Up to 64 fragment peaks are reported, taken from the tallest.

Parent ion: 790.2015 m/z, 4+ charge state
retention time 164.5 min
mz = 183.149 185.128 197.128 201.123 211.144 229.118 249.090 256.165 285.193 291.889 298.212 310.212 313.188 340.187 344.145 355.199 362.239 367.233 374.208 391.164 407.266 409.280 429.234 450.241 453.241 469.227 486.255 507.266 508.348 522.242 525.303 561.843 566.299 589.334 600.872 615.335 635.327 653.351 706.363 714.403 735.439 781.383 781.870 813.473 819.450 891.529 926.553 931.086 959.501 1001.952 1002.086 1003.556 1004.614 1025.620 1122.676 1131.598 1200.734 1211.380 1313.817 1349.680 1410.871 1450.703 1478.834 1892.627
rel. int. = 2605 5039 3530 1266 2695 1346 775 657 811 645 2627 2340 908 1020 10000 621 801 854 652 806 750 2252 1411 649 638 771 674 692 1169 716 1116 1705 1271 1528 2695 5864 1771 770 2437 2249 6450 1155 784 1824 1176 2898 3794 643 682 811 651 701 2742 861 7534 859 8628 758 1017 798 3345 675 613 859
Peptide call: AIIAGAGGAAHLPGVTAAM[Oxidation]TPLPVIGVPIYSKK
Estimated confidence: probable
Other candidates: -
Modified residues: oxidation on M19
Molecular formula: C145H241N37O39S
Matched intensity: 38%
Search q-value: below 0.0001
Protein match: N5-carboxyaminoimidazole ribonucleotide mutase (purE, Q8KFF6)
Position in protein: 68-100
Protein's organism: Chlorobaculum tepidum
Precursor neutral mass: 3156.777 Da
Order not shown by the fragments: A1-I2, A4-T20, P23-V24, G26-V27, P28-I29, S31-K33
Annotated peaks: {"y11": 1200.734, "y6": 735.439, "b2": 185.128, "y13": 1410.871, "y8": 891.529, "y9": 1004.614, "y11(2+)": 600.872, "b3": 298.212, "internal-LPV": 310.212, "internal-PIYSK": 589.334, "y4": 525.303, "y12": 1313.817, "internal-IAGA": 313.188, "internal-LPGV": 367.233, "internal-TAAM[Oxidation]": 391.164, "y3": 362.239, "internal-PLPV": 407.266, "internal-PIY": 374.208, "internal-PGVT": 355.199}

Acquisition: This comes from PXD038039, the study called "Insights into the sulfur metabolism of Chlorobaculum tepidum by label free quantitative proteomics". The sample analysed here came from Chlorobaculum tepidum TLS. Sample conditions: material: whole cell lysate; time: 40 hours post incubation. Peptides were produced with trypsin as the protease. How were the ions fragmented? By HCD.